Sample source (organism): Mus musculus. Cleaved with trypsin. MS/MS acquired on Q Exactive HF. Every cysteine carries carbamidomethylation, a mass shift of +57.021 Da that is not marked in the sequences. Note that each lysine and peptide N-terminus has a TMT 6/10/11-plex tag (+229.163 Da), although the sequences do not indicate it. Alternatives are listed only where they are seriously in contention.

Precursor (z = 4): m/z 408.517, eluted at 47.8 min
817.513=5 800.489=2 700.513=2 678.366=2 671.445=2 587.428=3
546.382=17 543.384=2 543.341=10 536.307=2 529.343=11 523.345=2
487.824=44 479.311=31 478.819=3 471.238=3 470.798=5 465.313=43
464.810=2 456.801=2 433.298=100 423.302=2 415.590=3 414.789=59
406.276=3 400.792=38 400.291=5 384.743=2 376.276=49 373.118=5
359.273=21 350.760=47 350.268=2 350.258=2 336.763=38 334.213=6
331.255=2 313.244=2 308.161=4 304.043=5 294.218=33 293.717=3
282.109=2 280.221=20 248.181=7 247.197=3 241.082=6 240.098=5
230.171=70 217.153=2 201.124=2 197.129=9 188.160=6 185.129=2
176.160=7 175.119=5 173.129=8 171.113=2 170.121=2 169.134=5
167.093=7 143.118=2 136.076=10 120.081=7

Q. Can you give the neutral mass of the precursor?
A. Result 1630.039 Da; calc: (m/z − 1.00728) × 4.

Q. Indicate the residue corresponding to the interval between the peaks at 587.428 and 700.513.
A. Gap of 113.085 observed, consistent with residue mass 113.084 for leucine or isoleucine (L/I).

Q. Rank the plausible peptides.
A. KLQEQLGK, very strong, 99%

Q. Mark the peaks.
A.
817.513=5 [?] 800.489=2 [?] 700.513=2 [b2] 678.366=2 [?] 671.445=2 [?] 587.428=3 [b1]
546.382=17 [y3] 543.384=2 [?] 543.341=10 [b5++] 536.307=2 [?] 529.343=11 [?] 523.345=2 [?]
487.824=44 [?] 479.311=31 [b4++] 478.819=3 [?] 471.238=3 [?] 470.798=5 [b4-NH3++] 465.313=43 [?]
464.810=2 [?] 456.801=2 [?] 433.298=100 [y2] 423.302=2 [?] 415.590=3 [?] 414.789=59 [b3++]
406.276=3 [b3-NH3++] 400.792=38 [?] 400.291=5 [?] 384.743=2 [?] 376.276=49 [y1] 373.118=5 [?]
359.273=21 [?] 350.760=47 [b2++] 350.268=2 [?] 350.258=2 [?] 336.763=38 [?] 334.213=6 [?]
331.255=2 [?] 313.244=2 [?] 308.161=4 [?] 304.043=5 [?] 294.218=33 [b1++] 293.717=3 [?]
282.109=2 [?] 280.221=20 [?] 248.181=7 [?] 247.197=3 [?] 241.082=6 [?] 240.098=5 [?]
230.171=70 [whole tag] 217.153=2 [y2++] 201.124=2 [?] 197.129=9 [?] 188.160=6 [?] 185.129=2 [?]
176.160=7 [?] 175.119=5 [?] 173.129=8 [?] 171.113=2 [internal-LG] 170.121=2 [?] 169.134=5 [?]
167.093=7 [?] 143.118=2 [internal-LG-CO] 136.076=10 [?] 120.081=7 [?]

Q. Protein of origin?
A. Ribosome-binding protein 1 (Rrbp1, Q99PL5), residues 1585 to 1592.

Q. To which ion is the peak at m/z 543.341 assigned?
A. At m/z 543.341 the ion is b5++, which denotes the first 5 residues (KLQEQ), charge 2+.

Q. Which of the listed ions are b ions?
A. b1, b2, b3, b4 and b5.

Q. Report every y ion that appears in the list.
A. y1, y2 and y3.